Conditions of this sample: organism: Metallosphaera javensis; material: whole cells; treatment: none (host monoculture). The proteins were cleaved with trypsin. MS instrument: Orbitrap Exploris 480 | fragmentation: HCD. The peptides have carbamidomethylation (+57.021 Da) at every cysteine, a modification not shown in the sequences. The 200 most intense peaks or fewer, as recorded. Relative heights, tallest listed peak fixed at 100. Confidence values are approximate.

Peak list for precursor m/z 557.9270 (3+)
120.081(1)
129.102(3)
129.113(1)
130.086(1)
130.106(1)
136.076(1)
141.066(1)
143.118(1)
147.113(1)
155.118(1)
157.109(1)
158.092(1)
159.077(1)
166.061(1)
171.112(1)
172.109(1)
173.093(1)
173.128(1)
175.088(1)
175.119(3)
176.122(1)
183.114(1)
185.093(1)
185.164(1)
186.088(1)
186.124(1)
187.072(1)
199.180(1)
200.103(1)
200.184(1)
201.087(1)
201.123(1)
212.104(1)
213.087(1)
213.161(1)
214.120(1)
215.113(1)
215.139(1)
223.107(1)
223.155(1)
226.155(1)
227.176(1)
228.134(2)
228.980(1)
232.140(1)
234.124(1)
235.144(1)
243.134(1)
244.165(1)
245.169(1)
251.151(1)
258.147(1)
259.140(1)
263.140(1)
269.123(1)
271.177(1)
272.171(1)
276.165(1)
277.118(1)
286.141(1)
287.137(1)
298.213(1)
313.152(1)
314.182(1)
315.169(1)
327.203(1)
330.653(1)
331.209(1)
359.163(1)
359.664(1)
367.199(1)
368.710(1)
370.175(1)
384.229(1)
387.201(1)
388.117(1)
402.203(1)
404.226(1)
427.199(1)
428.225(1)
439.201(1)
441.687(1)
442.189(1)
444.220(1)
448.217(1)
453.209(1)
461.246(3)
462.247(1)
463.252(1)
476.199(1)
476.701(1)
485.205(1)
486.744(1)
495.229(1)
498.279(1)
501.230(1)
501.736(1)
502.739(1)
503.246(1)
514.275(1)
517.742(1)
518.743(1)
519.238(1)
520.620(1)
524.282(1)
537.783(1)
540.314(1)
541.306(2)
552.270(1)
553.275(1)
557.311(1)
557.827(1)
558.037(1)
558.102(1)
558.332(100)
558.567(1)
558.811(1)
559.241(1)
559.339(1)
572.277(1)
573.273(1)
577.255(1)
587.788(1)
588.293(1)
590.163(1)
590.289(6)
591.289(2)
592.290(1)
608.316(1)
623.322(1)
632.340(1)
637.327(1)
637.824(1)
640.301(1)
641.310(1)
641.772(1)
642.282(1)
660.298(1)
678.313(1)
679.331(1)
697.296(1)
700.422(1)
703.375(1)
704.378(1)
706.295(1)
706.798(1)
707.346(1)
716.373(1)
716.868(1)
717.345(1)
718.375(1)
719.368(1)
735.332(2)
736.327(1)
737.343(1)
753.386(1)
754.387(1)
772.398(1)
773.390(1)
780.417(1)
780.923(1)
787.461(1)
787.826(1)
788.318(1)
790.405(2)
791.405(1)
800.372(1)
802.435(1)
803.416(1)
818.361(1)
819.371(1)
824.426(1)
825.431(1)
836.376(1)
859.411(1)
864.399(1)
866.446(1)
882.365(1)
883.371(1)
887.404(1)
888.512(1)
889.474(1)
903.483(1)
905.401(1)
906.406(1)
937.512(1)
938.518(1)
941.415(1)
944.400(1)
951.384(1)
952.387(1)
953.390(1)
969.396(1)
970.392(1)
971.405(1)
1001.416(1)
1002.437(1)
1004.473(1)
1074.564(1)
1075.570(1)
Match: KGEFESGM[Oxidation]SLEGQTR
ID confidence: confident
Close rivals: none found
PTMs: oxidation on M8 | Chemical formula: C68H110N20O27S | Calculated mass: 1670.7570 Da | Bond coverage: 11 of 14 | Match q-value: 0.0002
Fragment assignments:
120.081 → F immonium
129.113 → R immonium
157.109 → y(1)-H2O
158.092 → y(1)-NH3
159.077 → int GE-CO
173.128 → int SL-CO
175.119 → y(1)
176.122 → y(1) iso1
183.114 → int SL-H2O
186.088 → int GQ
186.124 → b(2)
187.072 → int GE
201.123 → int SL
215.139 → int LE-CO
223.107 → b(4)-NH3^2+
243.134 → int LE
259.140 → y(2)-NH3
276.165 → y(2)
277.118 → int EF
287.137 → b(5)-H2O^2+
315.169 → b(3)
330.653 → b(6)-H2O^2+
359.163 → b(7)-H2O^2+
359.664 → b(7)-H2O^2+ iso1
387.201 → y(3)-NH3
404.226 → y(3)
441.687 → b(8)^2+
442.189 → b(8)^2+ iso1
444.220 → b(4)-H2O
453.209 → y(12)^3+
461.246 → y(4)
462.247 → y(4) iso1
463.252 → y(4) iso2
476.199 → b(9)-H2O^2+
476.701 → b(9)-H2O^2+ iso1
485.205 → b(9)^2+
572.277 → y(5)-H2O
590.289 → y(5)
591.289 → y(5) iso1
592.290 → y(5) iso2
660.298 → b(6)-H2O
678.313 → b(6)
703.375 → y(6)
704.378 → y(6) iso1
735.332 → b(7)
772.398 → y(7)-H2O
790.405 → y(7)
791.405 → y(7) iso1
882.365 → b(8)
883.371 → b(8) iso1
905.401 → b(9)-CH4SO
906.406 → b(9)-CH4SO iso1
951.384 → b(9)-H2O
952.387 → b(9)-H2O iso1
953.390 → b(9)-H2O iso2
969.396 → b(9)
970.392 → b(9) iso1